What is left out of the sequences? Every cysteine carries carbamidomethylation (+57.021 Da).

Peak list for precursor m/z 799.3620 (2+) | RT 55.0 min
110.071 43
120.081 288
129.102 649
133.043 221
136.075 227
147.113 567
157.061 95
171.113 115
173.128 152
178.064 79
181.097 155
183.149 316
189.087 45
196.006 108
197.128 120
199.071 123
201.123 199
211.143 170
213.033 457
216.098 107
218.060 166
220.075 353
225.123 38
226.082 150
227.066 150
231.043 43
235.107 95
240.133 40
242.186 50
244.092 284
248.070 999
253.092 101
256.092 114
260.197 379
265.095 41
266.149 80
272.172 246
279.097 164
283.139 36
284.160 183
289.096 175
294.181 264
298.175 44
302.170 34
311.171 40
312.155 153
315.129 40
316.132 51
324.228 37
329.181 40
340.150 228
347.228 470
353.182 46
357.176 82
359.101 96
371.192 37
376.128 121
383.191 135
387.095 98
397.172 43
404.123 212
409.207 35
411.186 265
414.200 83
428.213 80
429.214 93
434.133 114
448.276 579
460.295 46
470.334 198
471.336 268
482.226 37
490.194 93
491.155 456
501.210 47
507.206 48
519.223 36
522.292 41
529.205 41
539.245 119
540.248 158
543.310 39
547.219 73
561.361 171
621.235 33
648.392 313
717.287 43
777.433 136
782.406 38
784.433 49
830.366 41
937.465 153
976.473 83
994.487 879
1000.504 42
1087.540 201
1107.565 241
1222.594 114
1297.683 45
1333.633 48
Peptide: SCQDIGCESLTSLK
How sure: secure, 99%
Modifications: only the fixed ones; Precursor error: -1.8 ppm; Intensity explained: 49%; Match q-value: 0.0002; Source protein: Inosine-5'-monophosphate dehydrogenase 4 (IMD4, P50094); Observed mass: 1596.709 Da; Specificity: one end was not made by the enzyme; Residues the ladder does not order: S1-C2
Labelled peaks:
147.113,y1
260.197,y2
347.228,y3
448.276,y4
561.361,y5
648.392,y6
777.433,y7
937.465,y8
994.487,y9
1107.565,y10
1222.594,y11
248.070,b2
376.128,b3
491.155,b4
129.102,y1-18
242.186,y2-18
976.473,y9-18
1333.633,y12-17
359.101,b3-17
220.075,a2
284.160,int(SLT-18)
302.170,int(SLT)
357.176,int(QDI)
404.123,int(CQD)
414.200,int(QDIG)
434.133,int(GCES)
490.194,int(CESL)
133.043,immonium C(cam)

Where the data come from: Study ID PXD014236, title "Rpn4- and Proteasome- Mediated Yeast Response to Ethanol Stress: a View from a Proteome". Sample species: Saccharomyces cerevisiae. Digestion was done with trypsin. Instrument used: Q Exactive HF.